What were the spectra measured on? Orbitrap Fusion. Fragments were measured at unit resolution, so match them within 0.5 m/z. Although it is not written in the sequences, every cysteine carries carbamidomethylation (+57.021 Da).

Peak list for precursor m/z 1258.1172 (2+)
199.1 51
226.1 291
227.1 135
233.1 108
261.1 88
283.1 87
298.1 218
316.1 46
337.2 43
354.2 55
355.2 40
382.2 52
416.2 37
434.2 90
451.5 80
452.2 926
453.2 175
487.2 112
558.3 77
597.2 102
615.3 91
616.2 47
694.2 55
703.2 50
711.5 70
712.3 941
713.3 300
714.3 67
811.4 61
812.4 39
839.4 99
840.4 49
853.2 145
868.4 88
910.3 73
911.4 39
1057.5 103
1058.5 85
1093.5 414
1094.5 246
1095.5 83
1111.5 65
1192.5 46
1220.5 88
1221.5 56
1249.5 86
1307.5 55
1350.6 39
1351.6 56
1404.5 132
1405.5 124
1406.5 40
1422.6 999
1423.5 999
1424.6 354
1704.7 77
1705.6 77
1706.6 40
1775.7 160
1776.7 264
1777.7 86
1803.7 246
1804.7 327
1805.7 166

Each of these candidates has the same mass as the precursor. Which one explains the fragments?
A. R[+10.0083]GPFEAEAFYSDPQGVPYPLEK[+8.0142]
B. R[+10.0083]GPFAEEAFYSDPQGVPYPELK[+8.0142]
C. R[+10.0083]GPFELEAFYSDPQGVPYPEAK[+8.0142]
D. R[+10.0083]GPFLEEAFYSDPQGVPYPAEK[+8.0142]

C, namely R[+10.0083]GPFELEAFYSDPQGVPYPEAK[+8.0142]. Match counts for b and y ions: 4 for A, 3 for B, 20 for C and 18 for D.

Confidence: near certain
Annotation: b12 = 1422.6; b12 isotope = 1423.5; y6 = 712.3; y4 = 452.2; y10 = 1093.5; b16 isotope = 1804.7; y6 isotope = 713.3; y2 = 226.1; b16 = 1803.7; y10 isotope = 1094.5; y4 isotope = 453.2; b12-H2O = 1404.5; b12-H2O isotope = 1405.5; b9 = 1057.5; b5 = 597.2; b7 = 839.4; y5 = 615.3; y4-H2O = 434.2; b10 = 1220.5; y8 = 868.4; b9 isotope = 1058.5; b15 = 1704.7; b15 isotope = 1705.6; b8 = 910.3; y7 = 811.4; b10 isotope = 1221.5; b11 = 1307.5; y6-H2O = 694.2; b7 isotope = 840.4; y5 isotope = 616.2; a10 = 1192.5; y3-H2O = 337.2; y7 isotope = 812.4; b8 isotope = 911.4